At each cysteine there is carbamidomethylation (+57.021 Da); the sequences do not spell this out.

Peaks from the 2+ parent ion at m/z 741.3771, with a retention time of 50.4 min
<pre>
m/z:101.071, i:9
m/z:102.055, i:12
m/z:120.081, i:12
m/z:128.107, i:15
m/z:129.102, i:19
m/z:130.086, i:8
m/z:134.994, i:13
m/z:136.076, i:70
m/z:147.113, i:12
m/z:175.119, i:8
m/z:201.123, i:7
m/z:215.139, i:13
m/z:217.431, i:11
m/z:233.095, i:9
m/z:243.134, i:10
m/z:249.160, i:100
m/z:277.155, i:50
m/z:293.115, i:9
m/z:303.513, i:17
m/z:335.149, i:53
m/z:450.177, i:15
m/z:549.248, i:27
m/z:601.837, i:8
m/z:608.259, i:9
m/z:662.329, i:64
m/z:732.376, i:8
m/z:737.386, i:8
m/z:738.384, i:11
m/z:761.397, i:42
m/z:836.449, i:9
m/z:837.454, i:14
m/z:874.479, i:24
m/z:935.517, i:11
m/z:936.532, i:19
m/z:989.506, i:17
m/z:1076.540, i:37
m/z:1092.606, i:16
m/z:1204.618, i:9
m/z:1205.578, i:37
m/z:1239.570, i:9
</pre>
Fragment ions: [(249.160, "a(2)"), (136.076, "immonium Y"), (662.329, "y(5)"), (335.149, "y(2)"), (277.155, "b(2)"), (761.397, "y(6)"), (1076.540, "y(9)"), (1205.578, "y(10)"), (549.248, "y(4)"), (874.479, "y(7)"), (989.506, "y(8)"), (450.177, "y(3)"), (102.055, "immonium E"), (608.259, "b(5)"), (293.115, "YE internal"), (175.119, "y(1)")]
Assignment: LYESDLVIVDCR (90%)
Theoretical neutral mass: 1480.7232 Da

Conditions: The specimen is from Cohnella sp. Sample conditions: strain: 56 VKM B-36720; genome: JAZDQE000000000; material: culture supernatant (secretome); extract: in-gel tryptic digest. The protein sample was treated with trypsin for digestion. Tandem mass spectra were obtained on Q Exactive HF by means of HCD fragmentation.